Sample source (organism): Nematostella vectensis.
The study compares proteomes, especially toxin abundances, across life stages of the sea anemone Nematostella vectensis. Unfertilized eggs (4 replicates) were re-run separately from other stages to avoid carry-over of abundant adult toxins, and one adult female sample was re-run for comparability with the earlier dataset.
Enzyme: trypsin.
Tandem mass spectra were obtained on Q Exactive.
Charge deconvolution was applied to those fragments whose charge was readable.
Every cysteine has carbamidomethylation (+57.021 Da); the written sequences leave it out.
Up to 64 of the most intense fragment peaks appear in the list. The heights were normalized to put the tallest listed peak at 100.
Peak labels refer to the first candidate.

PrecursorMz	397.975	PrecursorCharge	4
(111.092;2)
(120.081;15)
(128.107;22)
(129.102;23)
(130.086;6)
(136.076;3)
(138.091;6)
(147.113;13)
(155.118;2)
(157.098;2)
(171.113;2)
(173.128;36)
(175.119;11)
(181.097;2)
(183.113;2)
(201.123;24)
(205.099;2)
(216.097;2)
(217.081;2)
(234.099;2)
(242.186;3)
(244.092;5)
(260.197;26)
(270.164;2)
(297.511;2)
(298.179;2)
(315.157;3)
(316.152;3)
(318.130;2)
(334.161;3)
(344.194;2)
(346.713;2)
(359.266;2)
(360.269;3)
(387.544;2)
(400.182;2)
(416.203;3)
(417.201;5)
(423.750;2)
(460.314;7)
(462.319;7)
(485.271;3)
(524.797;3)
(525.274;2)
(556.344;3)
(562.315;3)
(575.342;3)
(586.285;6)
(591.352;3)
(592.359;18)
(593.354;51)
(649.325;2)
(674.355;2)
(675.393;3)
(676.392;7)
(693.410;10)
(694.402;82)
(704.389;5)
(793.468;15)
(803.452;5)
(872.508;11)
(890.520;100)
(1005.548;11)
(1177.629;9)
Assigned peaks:
y(7): 890.520
immonium F: 120.081
y(6): 793.468
y(1): 175.119
y(8): 1005.548
y(7)-H2O: 872.508
b(2): 242.186
b(4): 485.271
y(5)-NH3: 675.393
y(4)-NH3: 562.315
y(7)³⁺: 297.511
y(11)²⁺: 674.355
y(5)²⁺: 346.713
Candidate sequences:
1. IKNEVDPTLTFRR | 99%
PTMs: none; Formula: C70H117N21O21; Calculated monoisotopic mass: 1587.8733 Da; Bond coverage: 7 of 12; Stretches of unproven order: I1-K2, N3-E4, L9-R12